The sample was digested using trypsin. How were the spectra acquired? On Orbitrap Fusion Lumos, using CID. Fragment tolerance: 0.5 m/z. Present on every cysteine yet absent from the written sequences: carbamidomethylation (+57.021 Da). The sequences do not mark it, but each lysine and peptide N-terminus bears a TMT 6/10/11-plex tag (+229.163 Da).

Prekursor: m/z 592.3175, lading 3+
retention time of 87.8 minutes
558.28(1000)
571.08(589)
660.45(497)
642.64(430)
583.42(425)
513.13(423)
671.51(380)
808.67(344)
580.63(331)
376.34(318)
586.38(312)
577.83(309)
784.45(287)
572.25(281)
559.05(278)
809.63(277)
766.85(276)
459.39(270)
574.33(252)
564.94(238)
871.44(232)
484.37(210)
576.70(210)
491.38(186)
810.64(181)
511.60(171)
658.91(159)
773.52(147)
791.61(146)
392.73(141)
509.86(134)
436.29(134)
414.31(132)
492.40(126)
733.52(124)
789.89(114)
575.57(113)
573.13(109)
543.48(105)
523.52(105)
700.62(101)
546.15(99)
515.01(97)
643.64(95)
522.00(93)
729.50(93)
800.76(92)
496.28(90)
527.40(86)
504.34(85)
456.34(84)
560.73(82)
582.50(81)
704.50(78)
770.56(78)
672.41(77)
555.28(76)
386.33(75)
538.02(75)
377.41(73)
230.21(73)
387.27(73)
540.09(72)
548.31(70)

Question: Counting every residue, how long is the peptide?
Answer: 13 residues long.

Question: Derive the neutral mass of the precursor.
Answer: Neutral mass = 3 × (m/z − 1.00728) = 1773.931 Da.

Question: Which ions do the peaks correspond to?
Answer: 230.21: y3 2+; 392.73: y6 2+; 436.29: y7 2+; 456.34: b2; 459.39: y3; 496.28: b7 2+; 543.48: b3 or y9 2+; 555.28: y4-NH3; 586.38: precursor-H2O 3+; 658.91: b10 2+; 660.45: y11 2+; 773.52: b5-H2O; 784.45: y6; 791.61: b5; 871.44: y7

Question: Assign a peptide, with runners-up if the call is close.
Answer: LLSM(+15.99)TLSPDLHM(+15.99)R
Certainty: 0.99

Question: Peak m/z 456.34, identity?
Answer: m/z 456.34 is b2: the first 2 residues (LL), charge 1+.

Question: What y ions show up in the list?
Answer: y3, y6, y7 and y11.

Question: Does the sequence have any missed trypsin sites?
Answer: Missed sites: 0.

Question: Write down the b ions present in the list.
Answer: b2, b5, b7 and b10.